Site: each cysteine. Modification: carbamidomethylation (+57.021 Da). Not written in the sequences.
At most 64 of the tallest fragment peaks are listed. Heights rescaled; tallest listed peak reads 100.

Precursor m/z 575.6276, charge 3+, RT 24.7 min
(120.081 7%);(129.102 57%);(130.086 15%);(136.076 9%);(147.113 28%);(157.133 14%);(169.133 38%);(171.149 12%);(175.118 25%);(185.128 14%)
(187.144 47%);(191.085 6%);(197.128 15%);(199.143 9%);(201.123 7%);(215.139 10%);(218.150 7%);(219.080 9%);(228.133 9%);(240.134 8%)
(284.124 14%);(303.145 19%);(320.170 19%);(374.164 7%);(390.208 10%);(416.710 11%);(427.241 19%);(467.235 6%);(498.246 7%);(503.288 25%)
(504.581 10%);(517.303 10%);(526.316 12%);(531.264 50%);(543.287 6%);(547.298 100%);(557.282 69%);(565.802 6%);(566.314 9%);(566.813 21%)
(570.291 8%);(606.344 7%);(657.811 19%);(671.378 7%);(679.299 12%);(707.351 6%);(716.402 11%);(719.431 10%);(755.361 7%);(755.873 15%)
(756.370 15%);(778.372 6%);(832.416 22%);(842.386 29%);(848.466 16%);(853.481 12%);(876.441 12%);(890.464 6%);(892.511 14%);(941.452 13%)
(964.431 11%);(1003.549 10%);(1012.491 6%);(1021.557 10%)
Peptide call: TIPVSTNAVSNNSHQR (99%)
Chemical formula: C70H117N25O26 | Calculated monoisotopic mass: 1723.8602 Da | Matched intensity: 20% | Backbone bonds with an ion: 8 of 15 | Stretches of unproven order: T1-I2, S5-N7, N11-Q15
Peak assignments: y1+ = 175.118, a2+ = 187.144, b2-H2O+ = 197.128, b2+ = 215.139, y12++ = 657.811, y13++ = 707.351, y6+ = 755.361, y14++ = 755.873, y14++ isotope = 756.370, y7+ = 842.386, y8+ = 941.452, y9+ = 1012.491

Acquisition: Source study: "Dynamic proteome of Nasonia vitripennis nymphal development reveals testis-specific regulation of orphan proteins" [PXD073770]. Sample source (organism): Nasonia vitripennis. Digestion protease: trypsin. Instrument of acquisition: Q Exactive HF.